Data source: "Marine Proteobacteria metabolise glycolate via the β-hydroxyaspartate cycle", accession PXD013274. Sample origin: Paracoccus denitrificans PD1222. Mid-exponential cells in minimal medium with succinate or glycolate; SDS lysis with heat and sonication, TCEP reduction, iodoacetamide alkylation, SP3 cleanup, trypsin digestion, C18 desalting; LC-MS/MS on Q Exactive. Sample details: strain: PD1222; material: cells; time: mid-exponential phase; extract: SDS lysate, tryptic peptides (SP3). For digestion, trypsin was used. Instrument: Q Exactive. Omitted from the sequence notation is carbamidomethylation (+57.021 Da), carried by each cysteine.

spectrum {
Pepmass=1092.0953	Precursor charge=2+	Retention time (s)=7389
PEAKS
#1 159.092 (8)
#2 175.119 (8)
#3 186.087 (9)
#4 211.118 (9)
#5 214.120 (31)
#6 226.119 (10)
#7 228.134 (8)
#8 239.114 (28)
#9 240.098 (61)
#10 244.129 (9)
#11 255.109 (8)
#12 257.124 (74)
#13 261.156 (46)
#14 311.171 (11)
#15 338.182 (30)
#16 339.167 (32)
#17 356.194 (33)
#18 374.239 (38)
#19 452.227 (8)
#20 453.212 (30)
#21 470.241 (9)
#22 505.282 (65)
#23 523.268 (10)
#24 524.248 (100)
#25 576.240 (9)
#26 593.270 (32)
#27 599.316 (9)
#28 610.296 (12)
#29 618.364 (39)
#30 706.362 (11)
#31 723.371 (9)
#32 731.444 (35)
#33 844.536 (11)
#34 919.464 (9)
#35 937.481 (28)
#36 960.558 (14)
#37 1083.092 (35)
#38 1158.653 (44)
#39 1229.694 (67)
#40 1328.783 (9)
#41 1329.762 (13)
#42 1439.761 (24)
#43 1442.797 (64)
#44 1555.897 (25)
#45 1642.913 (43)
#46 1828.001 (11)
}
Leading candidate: QQVNASINVAGQELLLMLNK (0.99)
Elemental formula: C94H163N27O30S
Theoretical neutral mass: 2182.1780 Da
Mass error: -0.9 ppm
Backbone bonds with an ion: 15 of 19
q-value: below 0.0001
From protein: Sulfotransferase domain-containing protein (Pden_5028, A1BC44)
Location: 252-271
Observed mass: 2182.176 Da
Order taken from the database: G11-E13, N19-K20
Fragment annotation:
186.087,int NA
214.120,int VN
228.134,int QV
239.114,b2-H2O
240.098,b2-NH3
244.129,y2-NH3
257.124,b2
261.156,y2
338.182,b3-H2O
339.167,b3-NH3
356.194,b3
374.239,y3
452.227,b4-H2O
453.212,b4-NH3
470.241,b4
505.282,y4
523.268,b5-H2O
524.248,b5-NH3
610.296,b6-H2O
618.364,y5
723.371,b7-H2O
731.444,y6
844.536,y7
937.481,b9-NH3
1083.092,prec-H2O²⁺
1158.653,y10
1229.694,y11
1328.783,y12
1442.797,y13
1555.897,y14
1642.913,y15
1828.001,y17